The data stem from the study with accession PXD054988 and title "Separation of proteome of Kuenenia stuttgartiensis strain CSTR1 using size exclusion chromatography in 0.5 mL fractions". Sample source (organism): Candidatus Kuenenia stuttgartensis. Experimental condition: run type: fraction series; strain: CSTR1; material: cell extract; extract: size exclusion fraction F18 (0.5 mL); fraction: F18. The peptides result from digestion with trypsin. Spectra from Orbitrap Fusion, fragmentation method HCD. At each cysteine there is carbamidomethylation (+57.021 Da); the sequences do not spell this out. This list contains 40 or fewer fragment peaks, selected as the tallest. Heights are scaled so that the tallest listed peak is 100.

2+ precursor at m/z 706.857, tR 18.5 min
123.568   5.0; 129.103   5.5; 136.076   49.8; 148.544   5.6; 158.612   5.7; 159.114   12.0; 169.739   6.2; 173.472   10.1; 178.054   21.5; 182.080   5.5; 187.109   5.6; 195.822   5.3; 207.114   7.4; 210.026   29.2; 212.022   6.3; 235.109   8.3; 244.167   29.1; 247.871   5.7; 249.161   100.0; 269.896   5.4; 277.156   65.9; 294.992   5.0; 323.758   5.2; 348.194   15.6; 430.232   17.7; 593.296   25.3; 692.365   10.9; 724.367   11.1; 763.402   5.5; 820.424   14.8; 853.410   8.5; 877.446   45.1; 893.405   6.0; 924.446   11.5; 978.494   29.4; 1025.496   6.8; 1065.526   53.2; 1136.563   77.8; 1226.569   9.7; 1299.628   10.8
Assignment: IYASTGGAVYGEPK [firm, 99%]
Formula: C64H97N15O21
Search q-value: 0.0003
Measured neutral mass: 1411.699 Da
Peak assignments:
129.103  y1-H2O
136.076  imm(Y)
207.114  internal YA-CO
235.109  internal YA
244.167  y2
249.161  a2
277.156  b2
348.194  b3
430.232  y4
593.296  b6
692.365  y6
763.402  y7
820.424  b9
877.446  y9
978.494  y10
1065.526  y11
1136.563  y12
1299.628  y13